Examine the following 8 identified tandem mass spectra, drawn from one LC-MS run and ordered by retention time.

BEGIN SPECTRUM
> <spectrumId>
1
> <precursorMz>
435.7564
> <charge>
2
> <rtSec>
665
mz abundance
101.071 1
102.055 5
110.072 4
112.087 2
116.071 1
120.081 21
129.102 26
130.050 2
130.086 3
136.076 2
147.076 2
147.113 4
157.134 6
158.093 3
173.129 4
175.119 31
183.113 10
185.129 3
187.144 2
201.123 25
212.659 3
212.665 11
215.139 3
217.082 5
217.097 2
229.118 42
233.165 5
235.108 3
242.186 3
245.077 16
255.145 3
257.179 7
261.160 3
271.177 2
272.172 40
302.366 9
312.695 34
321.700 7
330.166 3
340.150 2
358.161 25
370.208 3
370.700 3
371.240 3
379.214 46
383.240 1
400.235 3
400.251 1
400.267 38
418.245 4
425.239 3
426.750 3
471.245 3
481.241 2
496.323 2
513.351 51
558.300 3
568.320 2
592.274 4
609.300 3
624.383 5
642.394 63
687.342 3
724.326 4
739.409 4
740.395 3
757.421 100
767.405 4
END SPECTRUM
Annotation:
imm E: 102.055
imm R-17: 112.087
y1-17: 158.093
y1: 175.119
a2: 201.123
int(DE-28): 217.082
b2: 229.118
int(LK): 242.186
int(DE): 245.077
y2-17: 255.145
y4^2: 257.179
y2: 272.172
y5-18^2: 312.695
y5^2: 321.700
a3: 330.166
b3-18: 340.150
b3: 358.161
y6-18^2: 370.208
y6-17^2: 370.700
y6^2: 379.214
y3-17: 383.240
y3: 400.267
parent-18^2: 426.750
b4: 471.245
y4-17: 496.323
y4: 513.351
y5-18: 624.383
y5: 642.394
y6-18: 739.409
y6-17: 740.395
y6: 757.421
Candidate: IDELKPR
Certainty: very strong, 99%
Alternatives: none found
Modifications: none; Molecular formula: C38H67N11O12; Calculated mass: 869.4971 Da; Share of listed intensity explained: 77%; Backbone bonds with an ion: 6 of 6; Residues whose order the peaks leave open: none

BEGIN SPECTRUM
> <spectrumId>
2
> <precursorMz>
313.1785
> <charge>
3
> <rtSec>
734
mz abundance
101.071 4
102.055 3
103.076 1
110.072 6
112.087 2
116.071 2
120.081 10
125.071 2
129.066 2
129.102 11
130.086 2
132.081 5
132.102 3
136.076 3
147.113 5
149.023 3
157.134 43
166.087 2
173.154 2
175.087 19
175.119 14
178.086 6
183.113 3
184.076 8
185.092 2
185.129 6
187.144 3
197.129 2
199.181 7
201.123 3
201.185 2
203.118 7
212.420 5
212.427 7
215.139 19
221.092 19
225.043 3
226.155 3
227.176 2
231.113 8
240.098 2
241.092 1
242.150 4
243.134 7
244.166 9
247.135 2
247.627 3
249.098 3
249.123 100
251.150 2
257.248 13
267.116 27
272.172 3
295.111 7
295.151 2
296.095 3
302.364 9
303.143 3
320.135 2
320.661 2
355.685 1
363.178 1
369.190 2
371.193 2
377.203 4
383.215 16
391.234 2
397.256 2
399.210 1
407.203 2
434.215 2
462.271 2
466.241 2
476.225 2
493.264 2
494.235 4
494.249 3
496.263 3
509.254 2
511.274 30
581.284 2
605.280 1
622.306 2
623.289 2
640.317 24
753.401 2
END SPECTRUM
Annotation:
imm Q: 101.071
imm E: 102.055
imm H: 110.072
imm R-17: 112.087
a2: 157.134
y1: 175.119
b2: 185.129
y4-17^2: 247.627
y2-17: 295.151
y5^2: 320.661
int(LEQ): 371.193
y6^2: 377.203
y3: 383.215
y4-18: 493.264
y4-17: 494.249
y4: 511.274
y5-18: 622.306
y5-17: 623.289
y5: 640.317
y6: 753.401
Candidate: ALLEQAHR
Certainty: very strong, 99%
Alternatives: none found
Modifications: none; Molecular formula: C40H68N14O12; Calculated mass: 936.5141 Da; Share of listed intensity explained: 30%; Backbone bonds with an ion: 5 of 7; Residues whose order the peaks leave open: A1-L2, A6-H7

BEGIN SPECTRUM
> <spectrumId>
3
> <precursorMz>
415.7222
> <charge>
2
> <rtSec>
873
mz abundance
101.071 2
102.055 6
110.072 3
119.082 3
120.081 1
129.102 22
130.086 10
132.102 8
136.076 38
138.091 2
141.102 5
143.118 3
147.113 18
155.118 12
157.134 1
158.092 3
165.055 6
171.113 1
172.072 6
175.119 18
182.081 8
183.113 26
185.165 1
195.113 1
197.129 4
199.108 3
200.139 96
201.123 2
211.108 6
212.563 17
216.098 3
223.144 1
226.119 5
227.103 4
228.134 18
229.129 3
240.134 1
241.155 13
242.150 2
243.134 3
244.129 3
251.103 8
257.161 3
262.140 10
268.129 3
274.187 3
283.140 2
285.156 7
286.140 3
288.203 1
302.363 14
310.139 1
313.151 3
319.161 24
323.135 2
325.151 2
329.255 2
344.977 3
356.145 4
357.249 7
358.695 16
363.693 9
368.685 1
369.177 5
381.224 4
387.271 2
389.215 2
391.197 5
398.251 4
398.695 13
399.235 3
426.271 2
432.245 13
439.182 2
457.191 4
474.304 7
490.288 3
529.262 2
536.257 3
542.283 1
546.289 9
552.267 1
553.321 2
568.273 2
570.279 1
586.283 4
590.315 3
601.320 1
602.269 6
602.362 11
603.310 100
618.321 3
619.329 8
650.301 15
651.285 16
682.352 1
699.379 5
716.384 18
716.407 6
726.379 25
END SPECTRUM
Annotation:
y1-18: 129.102
y1-17: 130.086
int(LG-28): 143.118
y1: 147.113
int(LG): 171.113
int(GN): 172.072
a2: 200.139
b2-17: 211.108
b2: 228.134
y2-18: 244.129
a3: 257.161
y2: 262.140
b3-17: 268.129
b3: 285.156
int(LGD): 286.140
y3: 319.161
y4: 432.245
y5-17: 529.262
y5: 546.289
y6-17: 586.283
y6: 603.310
Candidate: NLGNLGDK
Certainty: very strong, 99%
Alternatives: none found
Modifications: none; Molecular formula: C34H59N11O13; Calculated mass: 829.4294 Da; Share of listed intensity explained: 43%; Backbone bonds with an ion: 6 of 7; Source protein: Large ribosomal subunit protein bL9 (rplI, Q5ZV51); Residues whose order the peaks leave open: N1-L2

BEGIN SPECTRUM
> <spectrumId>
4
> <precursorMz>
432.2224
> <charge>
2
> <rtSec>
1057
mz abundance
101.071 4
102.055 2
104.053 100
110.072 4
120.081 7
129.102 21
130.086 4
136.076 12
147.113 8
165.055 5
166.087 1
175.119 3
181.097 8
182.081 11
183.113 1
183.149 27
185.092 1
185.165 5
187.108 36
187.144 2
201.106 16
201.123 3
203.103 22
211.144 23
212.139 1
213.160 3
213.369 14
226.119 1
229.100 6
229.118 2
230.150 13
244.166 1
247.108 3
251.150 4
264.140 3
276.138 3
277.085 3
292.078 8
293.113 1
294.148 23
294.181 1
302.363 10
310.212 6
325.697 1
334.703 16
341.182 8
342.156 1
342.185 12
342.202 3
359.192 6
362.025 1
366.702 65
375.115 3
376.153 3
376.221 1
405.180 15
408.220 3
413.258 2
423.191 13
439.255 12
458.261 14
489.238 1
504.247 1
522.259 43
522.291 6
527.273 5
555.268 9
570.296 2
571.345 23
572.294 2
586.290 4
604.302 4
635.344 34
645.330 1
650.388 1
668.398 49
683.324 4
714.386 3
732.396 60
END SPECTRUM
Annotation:
imm E: 102.055
imm M: 104.053
y1-18: 129.102
y1-17: 130.086
y1: 147.113
int(PL-28): 183.149
int(LV-28): 185.165
a2: 201.106
int(VE-28): 201.123
int(PL): 211.144
int(LV): 213.160
b2: 229.100
int(VE): 229.118
y2-64: 230.150
y2-18: 276.138
int(EM[+15.9949]): 277.085
y2: 294.148
int(PLV): 310.212
y6-64^2: 334.703
b3: 342.185
int(LVE): 342.202
y3-64: 359.192
y6^2: 366.702
int(VEM[+15.9949]): 376.153
y3-18: 405.180
y3: 423.191
int(PLVE): 439.255
y4-64: 458.261
int(LVEM[+15.9949]): 489.238
y4-18: 504.247
y4: 522.259
b5: 570.296
y5-64: 571.345
int(PLVEM[+15.9949]): 586.290
y5: 635.344
y6-64: 668.398
y6-18: 714.386
y6: 732.396
Candidate: MPLVEM[+15.9949]K
Certainty: very strong, 99%
Alternatives: none found
Modifications: oxidation on M6; Molecular formula: C37H66N8O11S2; Calculated mass: 862.4292 Da; Share of listed intensity explained: 75%; Backbone bonds with an ion: 6 of 6; Residues whose order the peaks leave open: none

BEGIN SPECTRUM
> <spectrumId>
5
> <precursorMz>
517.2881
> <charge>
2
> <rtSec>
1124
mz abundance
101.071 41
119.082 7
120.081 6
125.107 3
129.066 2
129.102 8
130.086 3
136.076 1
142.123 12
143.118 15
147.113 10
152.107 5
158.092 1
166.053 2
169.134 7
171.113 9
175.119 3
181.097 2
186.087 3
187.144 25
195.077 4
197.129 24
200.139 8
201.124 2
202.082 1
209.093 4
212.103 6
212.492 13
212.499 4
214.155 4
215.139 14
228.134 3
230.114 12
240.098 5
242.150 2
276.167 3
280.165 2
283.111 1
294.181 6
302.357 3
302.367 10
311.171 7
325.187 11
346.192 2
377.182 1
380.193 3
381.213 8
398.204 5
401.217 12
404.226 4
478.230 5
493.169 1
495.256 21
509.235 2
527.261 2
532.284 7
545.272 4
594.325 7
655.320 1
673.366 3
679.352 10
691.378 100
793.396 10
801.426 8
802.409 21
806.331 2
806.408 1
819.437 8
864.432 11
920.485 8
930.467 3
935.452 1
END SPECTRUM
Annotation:
imm Q: 101.071
imm F: 120.081
y1-18: 129.102
y1-17: 130.086
y1: 147.113
a2: 187.144
b2-18: 197.129
int(NS): 202.082
int(TQ-18): 212.103
b2: 215.139
int(TQ): 230.114
y2: 294.181
int(PVN): 311.171
b3-18: 325.187
y6^2: 346.192
y3: 381.213
int(PVNS): 398.204
y7-18^2: 401.217
y4-17: 478.230
y4: 495.256
int(PVNSF): 545.272
y5: 594.325
y6-18: 673.366
y6: 691.378
y7-18: 801.426
y7-17: 802.409
y7: 819.437
y8: 920.485
Candidate: LTQPVNSFK
Certainty: very strong, 99%
Alternatives: none found
Modifications: none; Molecular formula: C47H76N12O14; Calculated mass: 1032.5604 Da; Share of listed intensity explained: 66%; Backbone bonds with an ion: 8 of 8; Residues whose order the peaks leave open: none

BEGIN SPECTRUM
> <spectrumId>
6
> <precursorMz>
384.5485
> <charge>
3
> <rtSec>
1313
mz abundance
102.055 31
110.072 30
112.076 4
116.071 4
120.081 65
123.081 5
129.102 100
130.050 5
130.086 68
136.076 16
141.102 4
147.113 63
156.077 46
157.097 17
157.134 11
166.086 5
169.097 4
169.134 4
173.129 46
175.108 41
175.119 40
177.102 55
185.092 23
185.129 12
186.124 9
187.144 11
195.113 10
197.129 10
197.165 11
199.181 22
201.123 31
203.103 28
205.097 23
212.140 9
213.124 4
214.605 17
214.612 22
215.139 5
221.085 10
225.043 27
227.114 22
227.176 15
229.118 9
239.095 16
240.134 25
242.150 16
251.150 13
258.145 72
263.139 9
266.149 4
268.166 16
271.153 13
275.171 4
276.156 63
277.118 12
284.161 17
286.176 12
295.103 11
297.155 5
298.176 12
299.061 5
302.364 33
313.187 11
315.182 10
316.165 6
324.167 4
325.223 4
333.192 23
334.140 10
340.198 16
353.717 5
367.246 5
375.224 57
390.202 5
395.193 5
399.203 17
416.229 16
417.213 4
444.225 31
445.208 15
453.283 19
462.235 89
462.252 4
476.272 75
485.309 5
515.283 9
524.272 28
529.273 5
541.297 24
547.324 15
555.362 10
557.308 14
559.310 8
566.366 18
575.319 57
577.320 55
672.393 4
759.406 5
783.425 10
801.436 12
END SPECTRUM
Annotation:
imm E: 102.055
imm F: 120.081
y1-18: 129.102
y1-17: 130.086
y1: 147.113
b2-17: 169.097
b2: 186.124
y2-18: 258.145
y2: 276.156
b3-18: 315.182
b3-17: 316.165
b3: 333.192
int(GFE): 334.140
y3: 375.224
int(FEL): 390.202
b4-18: 444.225
b4-17: 445.208
b4: 462.235
y4: 476.272
a5: 547.324
b5-18: 557.308
y5-18: 559.310
b5: 575.319
y5: 577.320
y6-18: 672.393
b7-18: 759.406
y7-18: 801.436
Candidate: KGFELTTVEK
Certainty: very strong, 99%
Alternatives: none found
Modifications: none; Molecular formula: C52H86N12O17; Calculated mass: 1150.6234 Da; Share of listed intensity explained: 47%; Backbone bonds with an ion: 8 of 9; Source protein: NADH-quinone oxidoreductase subunit B (nuoB, Q5ZRT9); Residues whose order the peaks leave open: K1-G2

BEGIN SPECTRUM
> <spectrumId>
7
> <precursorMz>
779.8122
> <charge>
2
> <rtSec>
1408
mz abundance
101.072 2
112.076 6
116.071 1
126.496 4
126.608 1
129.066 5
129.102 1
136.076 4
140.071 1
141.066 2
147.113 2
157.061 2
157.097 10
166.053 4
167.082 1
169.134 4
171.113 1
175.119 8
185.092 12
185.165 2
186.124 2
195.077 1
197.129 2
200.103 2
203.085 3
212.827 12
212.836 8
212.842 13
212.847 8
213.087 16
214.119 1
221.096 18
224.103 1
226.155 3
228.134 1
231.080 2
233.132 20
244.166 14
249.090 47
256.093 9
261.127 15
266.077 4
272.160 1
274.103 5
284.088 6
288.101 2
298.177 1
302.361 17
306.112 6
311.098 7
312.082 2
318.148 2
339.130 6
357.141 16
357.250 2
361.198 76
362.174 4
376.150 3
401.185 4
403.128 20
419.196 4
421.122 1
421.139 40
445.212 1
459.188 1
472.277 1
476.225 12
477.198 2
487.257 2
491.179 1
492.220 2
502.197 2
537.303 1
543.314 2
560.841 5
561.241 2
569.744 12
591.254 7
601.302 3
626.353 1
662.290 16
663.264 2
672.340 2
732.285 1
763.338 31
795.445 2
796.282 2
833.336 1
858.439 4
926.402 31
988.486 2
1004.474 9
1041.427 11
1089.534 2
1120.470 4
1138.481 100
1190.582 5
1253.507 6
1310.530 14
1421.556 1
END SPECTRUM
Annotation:
imm Y: 136.076
y1: 175.119
b2-64: 185.092
int(DP): 213.087
a2: 221.096
b2-18: 231.080
b2: 249.090
int(TGD-18): 256.093
int(TGD): 274.103
b3-18: 288.101
b3: 306.112
b4-64: 357.141
y2: 361.198
int(PDY): 376.150
b4-18: 403.128
b4: 421.139
y3: 476.225
int(PDYT): 477.198
int(DPDY): 491.179
y9^2: 569.744
y4: 591.254
y5: 662.290
int(PDYTAD): 663.264
b7-64: 732.285
y6: 763.338
b7: 796.282
b8-64: 833.336
y7: 926.402
y8: 1041.427
y9-18: 1120.470
y9: 1138.481
y10: 1253.507
y11: 1310.530
Candidate: M[+15.9949]TGDPDYTADDWR
Certainty: very strong, 99%
Alternatives: none found
Modifications: oxidation on M1; Molecular formula: C65H91N17O26S; Calculated mass: 1557.6042 Da; Share of listed intensity explained: 67%; Backbone bonds with an ion: 11 of 12; Residues whose order the peaks leave open: M1-T2

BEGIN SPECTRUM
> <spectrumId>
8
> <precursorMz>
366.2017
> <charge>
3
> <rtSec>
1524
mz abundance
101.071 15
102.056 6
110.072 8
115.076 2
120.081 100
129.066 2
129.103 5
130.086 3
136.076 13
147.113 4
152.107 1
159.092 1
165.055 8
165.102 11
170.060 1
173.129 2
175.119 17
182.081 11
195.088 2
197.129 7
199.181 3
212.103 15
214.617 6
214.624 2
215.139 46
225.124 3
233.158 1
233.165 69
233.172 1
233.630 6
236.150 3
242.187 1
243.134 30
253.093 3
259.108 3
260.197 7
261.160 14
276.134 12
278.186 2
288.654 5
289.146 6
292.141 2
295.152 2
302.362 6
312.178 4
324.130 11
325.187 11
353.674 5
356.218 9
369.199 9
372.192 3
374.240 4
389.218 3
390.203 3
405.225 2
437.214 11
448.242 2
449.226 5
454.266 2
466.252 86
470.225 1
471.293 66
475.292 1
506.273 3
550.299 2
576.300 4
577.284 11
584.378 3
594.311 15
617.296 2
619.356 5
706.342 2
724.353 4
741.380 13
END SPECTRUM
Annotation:
imm Q: 101.071
imm E: 102.056
imm H: 110.072
imm F: 120.081
y1: 175.119
int(GH): 195.088
a2: 215.139
b2-18: 225.124
int(LF-28): 233.165
y4^2: 233.630
b2: 243.134
int(LF): 261.160
int(FQ): 276.134
y5-17^2: 289.146
int(PGH): 292.141
y2-17: 295.152
y2: 312.178
b3: 356.218
y3: 369.199
int(ELF-18): 372.192
int(LFQ): 389.218
int(ELF): 390.203
y4-18: 448.242
y4-17: 449.226
y4: 466.252
y5-17: 577.284
y5: 594.311
y6-17: 724.353
y6: 741.380
Candidate: LELFQPGHR
Certainty: very strong, 99%
Alternatives: none found
Modifications: none; Molecular formula: C50H77N15O13; Calculated mass: 1095.5825 Da; Share of listed intensity explained: 66%; Backbone bonds with an ion: 7 of 8; Residues whose order the peaks leave open: L1-E2

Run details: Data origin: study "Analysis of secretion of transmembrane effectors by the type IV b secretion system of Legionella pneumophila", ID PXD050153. The sample material stems from Legionella pneumophila. The protease used was trypsin. Fragmentation by HCD; spectra measured on Q Exactive.